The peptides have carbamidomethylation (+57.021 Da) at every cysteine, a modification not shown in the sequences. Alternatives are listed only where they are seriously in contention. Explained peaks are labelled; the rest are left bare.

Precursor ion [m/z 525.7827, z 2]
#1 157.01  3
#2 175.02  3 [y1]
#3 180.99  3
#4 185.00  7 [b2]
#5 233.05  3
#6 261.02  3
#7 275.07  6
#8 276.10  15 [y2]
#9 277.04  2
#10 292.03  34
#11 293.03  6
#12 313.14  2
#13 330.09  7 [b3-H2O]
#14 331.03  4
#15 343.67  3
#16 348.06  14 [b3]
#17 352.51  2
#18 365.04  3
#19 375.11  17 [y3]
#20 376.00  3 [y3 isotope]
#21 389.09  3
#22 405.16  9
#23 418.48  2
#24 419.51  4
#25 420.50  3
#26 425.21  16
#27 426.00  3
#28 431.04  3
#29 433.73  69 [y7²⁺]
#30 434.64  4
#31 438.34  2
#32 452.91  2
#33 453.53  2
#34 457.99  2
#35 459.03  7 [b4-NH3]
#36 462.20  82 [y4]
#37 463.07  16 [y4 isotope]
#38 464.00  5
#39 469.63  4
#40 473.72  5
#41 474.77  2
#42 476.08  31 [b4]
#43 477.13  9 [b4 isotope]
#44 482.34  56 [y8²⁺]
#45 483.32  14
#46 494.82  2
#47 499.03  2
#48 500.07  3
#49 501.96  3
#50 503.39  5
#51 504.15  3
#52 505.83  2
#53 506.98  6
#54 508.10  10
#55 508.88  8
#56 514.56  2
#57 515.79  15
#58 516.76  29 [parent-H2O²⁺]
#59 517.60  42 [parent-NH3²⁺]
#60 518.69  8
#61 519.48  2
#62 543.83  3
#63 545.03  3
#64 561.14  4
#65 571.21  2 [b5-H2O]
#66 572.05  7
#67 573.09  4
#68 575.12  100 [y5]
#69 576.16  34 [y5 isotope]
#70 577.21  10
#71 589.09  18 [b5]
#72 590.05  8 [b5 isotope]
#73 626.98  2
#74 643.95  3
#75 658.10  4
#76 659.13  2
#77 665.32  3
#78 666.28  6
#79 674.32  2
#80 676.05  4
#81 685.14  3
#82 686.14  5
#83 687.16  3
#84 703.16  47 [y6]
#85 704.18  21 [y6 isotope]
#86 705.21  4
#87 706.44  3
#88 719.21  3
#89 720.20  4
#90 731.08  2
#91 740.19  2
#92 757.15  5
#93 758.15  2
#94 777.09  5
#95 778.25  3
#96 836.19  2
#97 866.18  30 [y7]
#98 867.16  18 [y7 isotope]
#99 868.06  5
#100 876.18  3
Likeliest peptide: SPYQLSVTR [99%]
Modified residues: none
Chemical formula: C46H75N13O15
Monoisotopic mass: 1049.5506 Da
Error: +0.3 ppm
Intensity explained: 67%
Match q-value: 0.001
Residues whose order the peaks leave open: none

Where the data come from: Digested with trypsin. Fragmentation used: CID. Fragment masses are of low resolution, good to about 0.5 m/z.